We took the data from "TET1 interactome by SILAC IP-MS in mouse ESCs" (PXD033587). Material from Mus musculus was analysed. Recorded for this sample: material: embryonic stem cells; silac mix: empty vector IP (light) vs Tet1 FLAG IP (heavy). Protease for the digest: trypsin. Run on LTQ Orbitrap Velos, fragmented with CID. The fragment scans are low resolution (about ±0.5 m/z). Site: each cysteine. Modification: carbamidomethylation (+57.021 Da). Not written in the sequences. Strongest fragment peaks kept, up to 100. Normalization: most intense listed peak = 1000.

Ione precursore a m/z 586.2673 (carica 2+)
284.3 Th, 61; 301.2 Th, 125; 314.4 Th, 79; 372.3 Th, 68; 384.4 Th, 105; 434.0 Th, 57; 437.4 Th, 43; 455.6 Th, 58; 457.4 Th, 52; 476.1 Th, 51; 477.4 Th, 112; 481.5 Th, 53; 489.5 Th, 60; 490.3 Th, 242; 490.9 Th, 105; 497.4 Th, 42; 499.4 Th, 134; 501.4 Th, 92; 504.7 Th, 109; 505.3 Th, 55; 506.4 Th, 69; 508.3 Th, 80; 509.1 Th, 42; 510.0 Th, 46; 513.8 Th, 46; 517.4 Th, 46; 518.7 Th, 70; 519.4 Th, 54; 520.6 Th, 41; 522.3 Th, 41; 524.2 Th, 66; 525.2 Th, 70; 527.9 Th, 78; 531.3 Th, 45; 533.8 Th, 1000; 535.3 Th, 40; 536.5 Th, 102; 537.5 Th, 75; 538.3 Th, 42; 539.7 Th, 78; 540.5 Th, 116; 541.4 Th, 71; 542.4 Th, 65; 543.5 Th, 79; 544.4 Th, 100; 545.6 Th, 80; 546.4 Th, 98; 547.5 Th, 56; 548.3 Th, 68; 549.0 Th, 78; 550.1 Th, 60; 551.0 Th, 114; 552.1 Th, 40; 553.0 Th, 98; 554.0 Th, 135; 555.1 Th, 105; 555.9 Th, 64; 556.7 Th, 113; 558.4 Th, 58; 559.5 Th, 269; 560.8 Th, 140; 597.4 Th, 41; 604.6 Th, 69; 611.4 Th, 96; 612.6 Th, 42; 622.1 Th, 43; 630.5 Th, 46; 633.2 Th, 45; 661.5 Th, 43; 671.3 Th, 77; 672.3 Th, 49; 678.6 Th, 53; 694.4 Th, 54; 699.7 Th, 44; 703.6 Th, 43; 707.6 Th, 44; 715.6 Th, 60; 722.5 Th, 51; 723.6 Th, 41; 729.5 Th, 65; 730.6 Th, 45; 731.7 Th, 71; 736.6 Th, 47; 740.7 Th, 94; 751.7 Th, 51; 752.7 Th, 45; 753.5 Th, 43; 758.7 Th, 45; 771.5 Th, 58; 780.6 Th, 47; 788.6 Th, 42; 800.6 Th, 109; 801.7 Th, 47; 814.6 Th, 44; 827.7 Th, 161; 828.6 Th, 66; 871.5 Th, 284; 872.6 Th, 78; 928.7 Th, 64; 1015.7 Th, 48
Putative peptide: YHAEEVEER(+10) - 0.90
Mods: a heavy SILAC label on R9
Molecular formula: C43[13C]6H72N10[15N]4O19
Theoretical neutral mass: 1170.5181 Da
Error: +1.7 ppm
Matched intensity: 12%
Protein's organism: Mus musculus
Explained peaks:
301.2 → b_2
314.4 → y_2
372.3 → b_3
501.4 → b_4
630.5 → b_5
729.5 → b_6
800.6 → y_6
801.7 → y_6 iso1
871.5 → y_7
872.6 → y_7 iso1